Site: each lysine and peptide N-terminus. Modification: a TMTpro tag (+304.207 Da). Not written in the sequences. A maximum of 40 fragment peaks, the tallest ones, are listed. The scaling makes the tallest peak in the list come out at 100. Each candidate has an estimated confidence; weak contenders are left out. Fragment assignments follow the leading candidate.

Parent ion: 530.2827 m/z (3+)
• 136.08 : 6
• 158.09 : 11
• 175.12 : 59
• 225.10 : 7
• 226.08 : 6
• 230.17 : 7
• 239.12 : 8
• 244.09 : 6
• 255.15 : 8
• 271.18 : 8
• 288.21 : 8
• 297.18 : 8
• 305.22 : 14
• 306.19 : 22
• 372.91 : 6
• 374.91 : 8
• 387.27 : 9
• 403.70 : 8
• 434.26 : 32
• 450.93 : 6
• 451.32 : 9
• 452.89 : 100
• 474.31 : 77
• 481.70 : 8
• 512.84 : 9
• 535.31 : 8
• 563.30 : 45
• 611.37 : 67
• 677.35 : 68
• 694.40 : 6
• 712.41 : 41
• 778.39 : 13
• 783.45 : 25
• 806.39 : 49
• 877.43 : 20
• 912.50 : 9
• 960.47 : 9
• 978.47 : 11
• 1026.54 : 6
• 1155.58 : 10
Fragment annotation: 158.09 [y1-NH3], 175.12 [y1], 225.10 [internal-HS], 226.08 [internal-EN-H2O], 239.12 [internal-TH], 244.09 [internal-EN], 271.18 [y2-NH3], 288.21 [y2], 297.18 [y5-H2O 2+], 305.22 [tag ion], 306.19 [y5 2+], 387.27 [y3], 434.26 [b1], 474.31 [y4], 535.31 [a2], 563.30 [b2], 611.37 [y5], 677.35 [b3], 694.40 [y6-H2O], 712.41 [y6], 778.39 [a4], 783.45 [y7], 806.39 [b4], 877.43 [b5], 912.50 [y8], 960.47 [b6-H2O], 978.47 [b6], 1026.54 [y9], 1155.58 [y10]
Candidate sequences:
- EENEATHSVLR (confidence 99%)
Chemical formula: C60[13C]7H110N18[15N]2O24
Calculated monoisotopic mass: 1587.8177 Da
Explained intensity: 79%
Bond coverage: 10 of 10
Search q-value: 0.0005
Species: Mus musculus
Measured neutral mass: 1587.826 Da

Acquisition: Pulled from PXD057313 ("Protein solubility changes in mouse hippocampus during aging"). The sample was sourced from Mus musculus. The sample: run type: fraction series; material: hippocampus; fraction: 15. Peptides were generated by digestion with trypsin. Tandem mass spectra were obtained on Orbitrap Exploris 480 by means of HCD fragmentation.